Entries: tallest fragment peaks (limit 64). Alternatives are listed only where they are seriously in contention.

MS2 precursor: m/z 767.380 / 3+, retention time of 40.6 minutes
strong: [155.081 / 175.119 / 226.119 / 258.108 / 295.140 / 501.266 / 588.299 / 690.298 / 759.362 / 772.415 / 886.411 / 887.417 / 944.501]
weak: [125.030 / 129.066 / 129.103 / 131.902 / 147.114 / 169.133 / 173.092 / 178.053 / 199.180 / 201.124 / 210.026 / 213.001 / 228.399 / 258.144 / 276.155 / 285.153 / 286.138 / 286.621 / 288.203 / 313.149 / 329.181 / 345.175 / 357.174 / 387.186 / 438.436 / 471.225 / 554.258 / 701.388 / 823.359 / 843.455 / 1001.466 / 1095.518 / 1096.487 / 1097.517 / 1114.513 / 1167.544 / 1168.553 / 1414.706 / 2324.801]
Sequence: TDKTDEPVPGASSATAALSPQEK
Conf.: 0.99
Theoretical neutral mass: 2299.1179 Da; Matched intensity: 54%; Backbone bonds with an ion: 11 of 22
Identified fragments:
- y1-H2O, 129.103
- y1, 147.114
- b3++, 173.092
- internal PGA, 226.119
- y2-H2O, 258.144
- y2, 276.155
- y5-NH3++, 286.138
- internal SPQ-H2O, 295.140
- internal SPQ, 313.149
- b3, 345.175
- y3-NH3, 387.186
- y4, 501.266
- y5, 588.299
- b6, 690.298
- y6, 701.388
- y7, 772.415
- y8, 843.455
- b8, 886.411
- b8 iso1, 887.417
- y9, 944.501
- y15, 1414.706

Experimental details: The sample under study is from Homo sapiens. Conditions of this sample: material: subcutaneous abdominal adipose tissue; clinical group: morbid obesity; time: baseline (at surgery). The sample was digested using trypsin. The measurements used Q Exactive HF as the mass spectrometer and HCD for fragmentation.